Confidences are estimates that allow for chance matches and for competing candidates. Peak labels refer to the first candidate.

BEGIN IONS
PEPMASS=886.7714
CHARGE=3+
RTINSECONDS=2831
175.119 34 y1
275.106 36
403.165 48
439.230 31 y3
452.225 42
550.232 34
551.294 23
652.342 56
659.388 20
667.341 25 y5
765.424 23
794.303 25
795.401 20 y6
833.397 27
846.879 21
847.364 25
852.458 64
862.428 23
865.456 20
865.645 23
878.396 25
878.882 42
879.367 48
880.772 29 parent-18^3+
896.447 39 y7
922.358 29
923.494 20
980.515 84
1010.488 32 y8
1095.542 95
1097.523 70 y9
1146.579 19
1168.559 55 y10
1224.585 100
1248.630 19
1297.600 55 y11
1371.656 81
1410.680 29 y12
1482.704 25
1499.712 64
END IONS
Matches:
- SKK(fo)YELDQEVIEASNTQEVTYR: 15%
- SK(fo)KYELDQEVIEASNTQEVTYR: 15%
- S(fo)KKYELDQEVIEASNTQEVTYR: 5%
Same sequence; the site is what is uncertain.
Neutral mass: 2657.292 Da

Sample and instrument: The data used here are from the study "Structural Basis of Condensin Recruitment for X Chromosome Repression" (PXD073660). The sample material stems from Caenorhabditis elegans. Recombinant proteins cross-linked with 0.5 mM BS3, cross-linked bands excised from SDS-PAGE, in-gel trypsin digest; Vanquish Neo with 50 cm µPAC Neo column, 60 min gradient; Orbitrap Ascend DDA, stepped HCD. The sample: treatment: BS3 cross-linking; dose: 0.5 mM BS3; extract: in-gel trypsin digest of cross-linked bands. Cleaved with trypsin. The mass spectrometer used for acquisition was Orbitrap Ascend.